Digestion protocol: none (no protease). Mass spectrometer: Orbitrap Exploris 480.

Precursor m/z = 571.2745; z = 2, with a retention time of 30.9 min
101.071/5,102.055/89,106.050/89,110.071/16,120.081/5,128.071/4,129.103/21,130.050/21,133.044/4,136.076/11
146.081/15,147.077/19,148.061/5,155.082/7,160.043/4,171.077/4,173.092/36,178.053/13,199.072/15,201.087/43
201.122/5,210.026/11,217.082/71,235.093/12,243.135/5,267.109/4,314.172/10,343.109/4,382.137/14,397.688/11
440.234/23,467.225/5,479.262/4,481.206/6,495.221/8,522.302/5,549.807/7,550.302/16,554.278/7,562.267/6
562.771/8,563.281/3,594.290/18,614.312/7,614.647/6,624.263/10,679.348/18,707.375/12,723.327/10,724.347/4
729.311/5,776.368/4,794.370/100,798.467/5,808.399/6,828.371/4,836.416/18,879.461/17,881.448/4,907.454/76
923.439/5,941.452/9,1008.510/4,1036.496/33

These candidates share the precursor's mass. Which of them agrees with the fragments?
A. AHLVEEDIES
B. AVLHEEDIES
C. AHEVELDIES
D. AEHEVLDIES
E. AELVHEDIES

Best fit: E
Matched b and y ion counts: 8 for A, 8 for B, 7 for C, 9 for D and 13 for E.

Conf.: high
Peak assignments:
| m/z | ion |
|---|---|
| 106.050 | y1 |
| 235.093 | y2 |
| 729.311 | y6 |
| 828.371 | y7 |
| 941.452 | y8 |
| 201.087 | b2 |
| 314.172 | b3 |
| 550.302 | b5 |
| 679.348 | b6 |
| 794.370 | b7 |
| 397.688 | b7^2 |
| 907.454 | b8 |
| 1036.496 | b9 |
| 217.082 | y2-H2O |
| 173.092 | a2 |
| 522.302 | a5 |
| 879.461 | a8 |
| 562.267 | prec-H2O^2 |
| 243.135 | internal EL |
| 267.109 | internal HE |
| 382.137 | internal HED |
| 479.262 | internal ELVH |
| 481.206 | internal VHED |
| 495.221 | internal HEDI |
| 102.055 | imm(E) |
| 110.071 | imm(H) |
| 562.771 | prec-H2O^2 13C |